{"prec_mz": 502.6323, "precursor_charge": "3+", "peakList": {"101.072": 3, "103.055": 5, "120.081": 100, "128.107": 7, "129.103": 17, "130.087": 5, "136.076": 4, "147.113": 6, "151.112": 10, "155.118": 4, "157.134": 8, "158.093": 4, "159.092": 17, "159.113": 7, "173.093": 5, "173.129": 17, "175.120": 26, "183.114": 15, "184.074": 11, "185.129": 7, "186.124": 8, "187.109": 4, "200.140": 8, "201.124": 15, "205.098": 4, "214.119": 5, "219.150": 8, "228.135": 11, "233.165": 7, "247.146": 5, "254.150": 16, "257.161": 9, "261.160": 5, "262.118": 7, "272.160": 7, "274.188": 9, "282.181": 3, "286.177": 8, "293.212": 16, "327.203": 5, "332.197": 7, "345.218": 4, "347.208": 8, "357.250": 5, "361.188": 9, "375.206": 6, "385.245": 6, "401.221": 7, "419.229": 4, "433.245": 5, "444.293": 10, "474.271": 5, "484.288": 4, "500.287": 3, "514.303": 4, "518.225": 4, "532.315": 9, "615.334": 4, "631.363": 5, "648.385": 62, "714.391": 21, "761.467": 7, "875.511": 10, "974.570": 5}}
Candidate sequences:
1. VTAIFVNIFGGIVR [99%]
Mods: none; Formula: C72H116N18O17; Monoisotopic mass: 1504.8766 Da; Error: -1.0 ppm; Matched intensity: 73%; From protein: Succinate--CoA ligase [ADP-forming] subunit beta, mitochondrial (tca-9, Q9P567); Location: 354-367; Neutral mass: 1504.875 Da
Matched peaks: 120.081: immonium F, 157.134: int(AI-CO), 158.093: y1-NH3, 173.093: int(TA), 173.129: a2, 175.120: y1, 183.114: b2-H2O, 185.129: int(AI), 186.124: int(VN-CO), 200.140: int(NI-CO), 201.124: b2, 205.098: int(FG), 214.119: int(VN), 219.150: int(FV-CO), 228.135: int(NI), 233.165: int(IF-CO), 247.146: int(FV), 254.150: b3-H2O, 257.161: y2-NH3, 261.160: int(IF), 262.118: int(FGG), 272.160: b3, 274.188: y2, 286.177: int(TAI), 327.203: int(VNI), 332.197: int(AIF), 357.250: a4, 361.188: int(FVN), 375.206: int(NIF), 385.245: b4, 433.245: int(TAIF), 444.293: y4, 474.271: int(IFVN), 484.288: y5-NH3, 514.303: b5-H2O, 532.315: b5, 631.363: y6-NH3, 648.385: y6, 761.467: y7, 875.511: y8, 974.570: y9

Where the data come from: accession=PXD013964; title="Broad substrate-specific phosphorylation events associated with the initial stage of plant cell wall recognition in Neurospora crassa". This sample is of Neurospora crassa origin. Experimental condition: strain: FGSC 2489; genotype: wild type; medium: Vogel's salts, pre-grown on 2% sucrose; treatment: cellobiose; dose: 0.5%; time: 2 minute. Protease: trypsin. Analysis was carried out on Q Exactive.